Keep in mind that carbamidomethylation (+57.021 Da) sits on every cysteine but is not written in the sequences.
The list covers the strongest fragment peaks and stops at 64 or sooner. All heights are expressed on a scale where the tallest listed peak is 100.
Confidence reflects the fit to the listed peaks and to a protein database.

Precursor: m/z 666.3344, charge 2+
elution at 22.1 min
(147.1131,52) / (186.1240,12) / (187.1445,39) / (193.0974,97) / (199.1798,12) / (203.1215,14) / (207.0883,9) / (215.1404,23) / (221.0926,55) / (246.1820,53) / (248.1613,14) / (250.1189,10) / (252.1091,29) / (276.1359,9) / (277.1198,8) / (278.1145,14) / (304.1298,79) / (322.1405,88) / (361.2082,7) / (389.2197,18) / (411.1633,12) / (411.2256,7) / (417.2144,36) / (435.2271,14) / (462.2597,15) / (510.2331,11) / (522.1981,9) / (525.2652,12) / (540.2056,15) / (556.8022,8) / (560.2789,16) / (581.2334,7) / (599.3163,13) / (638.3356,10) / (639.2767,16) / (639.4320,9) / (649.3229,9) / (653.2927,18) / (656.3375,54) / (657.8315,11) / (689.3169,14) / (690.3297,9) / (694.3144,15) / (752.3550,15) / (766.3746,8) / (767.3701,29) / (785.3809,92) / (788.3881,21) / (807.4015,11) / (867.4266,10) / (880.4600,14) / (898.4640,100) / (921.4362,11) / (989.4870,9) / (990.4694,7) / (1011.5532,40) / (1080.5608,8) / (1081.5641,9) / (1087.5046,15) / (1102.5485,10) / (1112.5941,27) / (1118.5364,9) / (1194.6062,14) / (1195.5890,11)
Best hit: HNAEELINYTK
Reliability: 90%
Runners-up: none
Error: +1.9 ppm
Ion assignments: 147.1131 y1 | 248.1613 y2 | 252.1091 b2 | 411.2256 y3 | 525.2652 y4 | 581.2334 b5 | 657.8315 prec-17^2 | 694.3144 b6 | 807.4015 b7 | 921.4362 b8 | 1080.5608 y9 | 1081.5641 y9 isotope | 1194.6062 y10

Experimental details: Conditions of this sample: organism: Plasmodium falciparum; strain: NF54; extract: streptavidin pull-down of biotinylated proteins; method: nanoLC-MS/MS Orbitrap Exploris 480 DDA positive mode. The peptides come from proteins digested with trypsin. Ions fragmented via HCD.